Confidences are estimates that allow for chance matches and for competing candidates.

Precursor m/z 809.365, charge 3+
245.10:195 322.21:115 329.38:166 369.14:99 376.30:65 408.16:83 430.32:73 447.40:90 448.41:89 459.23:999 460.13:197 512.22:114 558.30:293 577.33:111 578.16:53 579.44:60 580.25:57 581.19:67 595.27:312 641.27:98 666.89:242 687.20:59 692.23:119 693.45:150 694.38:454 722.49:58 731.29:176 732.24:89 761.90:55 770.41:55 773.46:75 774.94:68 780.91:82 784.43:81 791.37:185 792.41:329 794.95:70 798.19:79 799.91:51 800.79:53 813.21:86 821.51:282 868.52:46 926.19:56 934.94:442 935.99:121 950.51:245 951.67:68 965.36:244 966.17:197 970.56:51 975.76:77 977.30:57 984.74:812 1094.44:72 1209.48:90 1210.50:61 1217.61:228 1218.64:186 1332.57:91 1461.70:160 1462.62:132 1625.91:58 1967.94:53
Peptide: (tmt)-VTFDEEN(-nh3)GLDEYDEVPM(ox)PV
Confidence: likely
Alternatives: nothing close
Neutral mass: 2425.073 Da
Identified fragments: 329.38: b1 | 430.32: b2 | 459.23: y4 | 460.13: y4 M+1 | 558.30: y5 | 577.33: b3 | 578.16: b3 M+1 | 666.89: b10++ | 722.49: b11-H2O++ | 731.29: b11++ | 784.43: y7-H2O | 813.21: b12++ | 821.51: b5 | 934.94: b14++ | 950.51: b6 | 951.67: b6 M+1 | 965.36: y8 | 984.74: b15++ | 1094.44: y9 | 1209.48: y10 | 1210.50: y10 M+1 | 1217.61: b9 | 1218.64: b9 M+1 | 1332.57: b10 | 1461.70: b11 | 1462.62: b11 M+1 | 1967.94: b15

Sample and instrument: The study's record names Homo sapiens and Mus musculus. Sample conditions: material: sorted blood reticulocytes; method: TMT multiplexed, SPS-MS3 with FAIMS; fraction: BPRP fraction 04. Digested with trypsin. Acquired with CID fragmentation. MS2 resolution: low (0.5 m/z tolerance).